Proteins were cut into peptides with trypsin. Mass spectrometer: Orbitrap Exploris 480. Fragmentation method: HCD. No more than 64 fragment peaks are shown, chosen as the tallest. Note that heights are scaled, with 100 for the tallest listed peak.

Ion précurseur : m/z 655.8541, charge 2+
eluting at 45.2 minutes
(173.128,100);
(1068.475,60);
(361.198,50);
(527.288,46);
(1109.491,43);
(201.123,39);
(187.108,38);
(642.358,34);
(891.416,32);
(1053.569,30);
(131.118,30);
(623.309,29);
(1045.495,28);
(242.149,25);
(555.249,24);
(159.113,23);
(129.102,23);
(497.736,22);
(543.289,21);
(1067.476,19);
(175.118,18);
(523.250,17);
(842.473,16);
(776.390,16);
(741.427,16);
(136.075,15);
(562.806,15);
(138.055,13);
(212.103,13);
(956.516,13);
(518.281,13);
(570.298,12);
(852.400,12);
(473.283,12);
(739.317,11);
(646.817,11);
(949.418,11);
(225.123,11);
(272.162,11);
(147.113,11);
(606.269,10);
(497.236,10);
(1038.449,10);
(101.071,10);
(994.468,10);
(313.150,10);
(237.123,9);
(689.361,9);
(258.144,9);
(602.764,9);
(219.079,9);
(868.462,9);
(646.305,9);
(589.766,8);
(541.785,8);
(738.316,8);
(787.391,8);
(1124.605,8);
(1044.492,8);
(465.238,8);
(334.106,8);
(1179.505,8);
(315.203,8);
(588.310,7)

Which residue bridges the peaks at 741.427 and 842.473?
Peak-to-peak difference 101.046; matches threonine (T), residue mass 101.048.

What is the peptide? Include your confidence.
- SVAPNTVVGGNPAK [high]

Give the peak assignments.
129.102 y1-H2O
147.113 y1
159.113 a2
187.108 b2
201.123 y2-NH3
258.144 b3
313.150 internal PNT
315.203 y3
518.281 y11-H2O^2
527.288 y11^2
543.289 y6
562.806 y12^2
642.358 y7
741.427 y8
842.473 y9
956.516 y10
1053.569 y11
1124.605 y12

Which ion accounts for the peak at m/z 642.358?
The ion observed at m/z 642.358 is y7. It represents the last 7 residues (VGGNPAK), charge 1+.

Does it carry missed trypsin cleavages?
No missed sites.

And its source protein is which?
Acyltransferase (DWX27_06890, A0AAQ0LUN8, Bacteroides intestinalis), residues 119 to 132.

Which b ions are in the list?
b2 and b3.